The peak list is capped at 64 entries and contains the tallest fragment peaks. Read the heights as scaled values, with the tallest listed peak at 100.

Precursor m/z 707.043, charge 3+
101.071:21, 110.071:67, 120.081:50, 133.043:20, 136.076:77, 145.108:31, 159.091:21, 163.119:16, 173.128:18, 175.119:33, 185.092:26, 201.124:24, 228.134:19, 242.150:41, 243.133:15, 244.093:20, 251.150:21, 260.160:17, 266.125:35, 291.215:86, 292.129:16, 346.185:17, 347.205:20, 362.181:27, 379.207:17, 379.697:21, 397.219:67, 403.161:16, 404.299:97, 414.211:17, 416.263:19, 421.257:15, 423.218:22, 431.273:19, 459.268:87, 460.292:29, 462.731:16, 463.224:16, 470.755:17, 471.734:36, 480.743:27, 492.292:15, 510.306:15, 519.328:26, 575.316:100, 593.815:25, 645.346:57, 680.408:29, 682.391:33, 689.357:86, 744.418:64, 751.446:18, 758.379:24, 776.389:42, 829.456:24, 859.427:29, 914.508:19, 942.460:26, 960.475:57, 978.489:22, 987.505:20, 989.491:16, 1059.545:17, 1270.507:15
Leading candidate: [+144.1021]-TTLDNSTTVQYAGLLHQL
Estimated confidence: very high, 99%
Close rivals: none found
Modified residues: an iTRAQ 4-plex tag on the N-terminus | Molecular formula: C90[13C]3H151N24[15N]O31 | Intensity explained: 44% | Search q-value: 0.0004 | From protein: Dynein light chain roadblock-type 2 (Dynlrb2, Q9DAJ5) | Species: Mus musculus | Observed mass: 2118.107 Da | Peptide ends: one end was not made by the enzyme
Identified fragments: 101.071 (immonium Q); 110.071 (immonium H); 136.076 (immonium Y); 145.108 (whole tag); 242.150 (y2-H2O); 243.133 (y2-NH3); 260.160 (y2); 292.129 (internal-YAG); 347.205 (b2); 379.207 (y3-H2O); 397.219 (y3); 421.257 (internal-GLLH); 460.292 (b3); 492.292 (y4-H2O); 510.306 (y4); 575.316 (b4); 680.408 (y6); 689.357 (b5); 751.446 (y7); 758.379 (b6-H2O); 776.389 (b6); 859.427 (b7-H2O); 914.508 (y8); 960.475 (b8-H2O); 978.489 (b8); 1059.545 (b9-H2O)

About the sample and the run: The material is from Mus musculus. The sample: material: sperm; itraq mix: Cmtm4 knockout and wild type. The proteins had been digested by trypsin. The mass spectrometer used for acquisition was Q Exactive.